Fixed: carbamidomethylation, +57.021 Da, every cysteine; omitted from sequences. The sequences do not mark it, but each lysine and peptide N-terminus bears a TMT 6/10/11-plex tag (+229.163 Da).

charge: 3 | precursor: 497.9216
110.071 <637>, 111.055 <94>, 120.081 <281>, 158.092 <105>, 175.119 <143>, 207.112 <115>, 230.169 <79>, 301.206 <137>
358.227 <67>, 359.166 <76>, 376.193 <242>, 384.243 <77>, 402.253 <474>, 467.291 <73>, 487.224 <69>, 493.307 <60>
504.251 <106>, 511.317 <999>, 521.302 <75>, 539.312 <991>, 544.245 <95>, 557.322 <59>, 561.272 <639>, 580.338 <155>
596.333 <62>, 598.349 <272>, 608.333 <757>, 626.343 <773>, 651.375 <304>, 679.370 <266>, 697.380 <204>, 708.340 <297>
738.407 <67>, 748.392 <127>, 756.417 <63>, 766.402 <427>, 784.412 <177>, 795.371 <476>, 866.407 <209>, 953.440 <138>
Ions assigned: 110.071 = imm. H, 120.081 = imm. F, 158.092 = y1-NH3, 175.119 = y1, 230.169 = intact tag, 301.206 = b1, 359.166 = y4-NH3, 376.193 = y4, 384.243 = b2-H2O, 402.253 = b2, 487.224 = y5-NH3, 504.251 = y5, 511.317 = a3, 521.302 = b3-H2O, 539.312 = b3, 544.245 = y6-NH3, 561.272 = y6, 598.349 = a4, 608.333 = b4-H2O, 626.343 = b4, 679.370 = b5-H2O, 697.380 = b5, 708.340 = y7, 756.417 = a6, 766.402 = b6-H2O, 784.412 = b6, 795.371 = y8, 866.407 = y9, 953.440 = y10
Interpretation: ATHSASFGQGSGR (prob. 0.99)
Modified residues: only the fixed ones; Molecular formula: C59[13C]4H99N20[15N]O21; Intensity explained: 89%; Cleavages seen: 10 of 12; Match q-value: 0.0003; From protein: SRCR domain-containing protein (NEMVEDRAFT_v1g130928, A7STB9); Residues: 274-286; Organism: Nematostella vectensis

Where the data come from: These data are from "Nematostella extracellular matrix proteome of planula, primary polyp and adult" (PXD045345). The analysed material came from Nematostella vectensis. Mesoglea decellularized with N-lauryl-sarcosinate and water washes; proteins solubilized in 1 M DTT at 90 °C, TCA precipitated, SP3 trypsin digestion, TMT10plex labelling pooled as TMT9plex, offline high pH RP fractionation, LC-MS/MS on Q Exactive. Enzyme: trypsin. Acquired on Q Exactive.